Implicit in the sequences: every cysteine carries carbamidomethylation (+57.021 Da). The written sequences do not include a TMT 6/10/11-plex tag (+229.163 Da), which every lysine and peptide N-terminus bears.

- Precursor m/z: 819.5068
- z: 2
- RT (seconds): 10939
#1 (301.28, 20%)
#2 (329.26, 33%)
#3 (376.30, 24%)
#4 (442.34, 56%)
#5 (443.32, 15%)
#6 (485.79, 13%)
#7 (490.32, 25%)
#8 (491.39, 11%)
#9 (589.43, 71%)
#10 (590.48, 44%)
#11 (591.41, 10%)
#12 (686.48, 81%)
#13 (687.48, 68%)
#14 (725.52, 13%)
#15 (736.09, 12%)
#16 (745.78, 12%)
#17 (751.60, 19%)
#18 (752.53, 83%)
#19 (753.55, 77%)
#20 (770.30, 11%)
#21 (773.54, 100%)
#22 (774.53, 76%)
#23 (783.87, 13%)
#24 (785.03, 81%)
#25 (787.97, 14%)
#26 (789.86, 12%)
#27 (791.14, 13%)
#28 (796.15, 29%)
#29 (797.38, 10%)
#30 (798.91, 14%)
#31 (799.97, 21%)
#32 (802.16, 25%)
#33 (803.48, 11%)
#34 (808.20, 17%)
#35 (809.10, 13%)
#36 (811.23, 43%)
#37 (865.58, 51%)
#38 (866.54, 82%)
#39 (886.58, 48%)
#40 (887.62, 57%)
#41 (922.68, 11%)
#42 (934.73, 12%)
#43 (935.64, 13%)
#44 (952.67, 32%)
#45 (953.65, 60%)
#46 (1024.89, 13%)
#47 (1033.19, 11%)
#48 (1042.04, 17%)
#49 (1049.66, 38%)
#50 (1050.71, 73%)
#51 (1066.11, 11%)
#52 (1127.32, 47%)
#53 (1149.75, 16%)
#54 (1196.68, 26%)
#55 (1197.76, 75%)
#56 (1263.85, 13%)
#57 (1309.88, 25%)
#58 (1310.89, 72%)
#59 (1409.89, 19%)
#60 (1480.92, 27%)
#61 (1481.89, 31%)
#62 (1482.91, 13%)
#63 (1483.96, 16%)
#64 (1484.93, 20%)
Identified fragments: 301.28: a(1), 329.26: b(1), 376.30: y(1), 442.34: b(2), 443.32: b(2) 13C, 490.32: y(2), 589.43: y(3) or b(3), 686.48: y(4), 752.53: b(4), 773.54: y(5), 865.58: b(5), 886.58: y(6), 952.67: b(6), 1049.66: y(7), 1196.68: y(8), 1309.88: y(9)
Best match: VLFYISPVNK - 0.99
Calculated mass: 1636.9958 Da | Precursor error: +2.0 ppm | Source protein: Late secretory pathway protein AVL9 homolog (AVL9, Q8NBF6) | Position in protein: 204-213 | Organism: Homo sapiens | Measured neutral mass: 1636.999 Da | Order not fixed by the main ion series: P7-V8

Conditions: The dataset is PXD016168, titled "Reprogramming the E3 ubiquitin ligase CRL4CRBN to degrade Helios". The sample is from Homo sapiens. Recorded for this sample: run type: fraction series; strain: Jurkat; material: cells; health: T-cell acute lymphoblastic leukemia cell line; time: 4 hours; tmt channels: vehicle (DMSO) x3, ALV1 1 µM, ALV2 1 µM; fraction: 8. Proteolytic enzyme: trypsin. For these measurements the instrument was Orbitrap Fusion Lumos and fragmentation was done by CID. Expect fragment mass errors of up to 0.5 m/z.